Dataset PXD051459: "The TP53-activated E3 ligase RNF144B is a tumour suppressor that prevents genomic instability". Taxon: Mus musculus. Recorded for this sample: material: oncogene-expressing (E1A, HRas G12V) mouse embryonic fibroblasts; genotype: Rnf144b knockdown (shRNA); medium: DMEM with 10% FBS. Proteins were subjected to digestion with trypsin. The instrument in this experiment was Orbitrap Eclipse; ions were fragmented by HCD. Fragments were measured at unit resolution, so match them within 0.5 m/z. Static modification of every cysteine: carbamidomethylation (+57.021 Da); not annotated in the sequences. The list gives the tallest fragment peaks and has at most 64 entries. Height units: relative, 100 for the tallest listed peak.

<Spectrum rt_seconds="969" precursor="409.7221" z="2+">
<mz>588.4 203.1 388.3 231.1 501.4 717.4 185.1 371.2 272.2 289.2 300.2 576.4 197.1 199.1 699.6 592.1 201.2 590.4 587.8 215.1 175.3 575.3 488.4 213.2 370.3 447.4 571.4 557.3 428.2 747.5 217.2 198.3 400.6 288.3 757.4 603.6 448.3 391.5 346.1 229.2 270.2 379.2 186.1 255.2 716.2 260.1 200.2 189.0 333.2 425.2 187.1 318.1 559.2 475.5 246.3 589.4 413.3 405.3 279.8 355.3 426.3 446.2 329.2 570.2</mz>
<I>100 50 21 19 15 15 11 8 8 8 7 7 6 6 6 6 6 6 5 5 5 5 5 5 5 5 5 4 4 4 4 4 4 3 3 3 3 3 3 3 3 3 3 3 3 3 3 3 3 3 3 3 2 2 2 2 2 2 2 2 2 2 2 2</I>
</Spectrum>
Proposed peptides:
  TTTSGVPR | 98%
Chemical formula: C33H59N11O13 | Calculated mass: 817.4294 Da | Observed mass: 817.430 Da
Annotated peaks: 185.1 [b2-H2O], 203.1 [b2], 272.2 [y2], 371.2 [y3], 428.2 [y4], 717.4 [y7]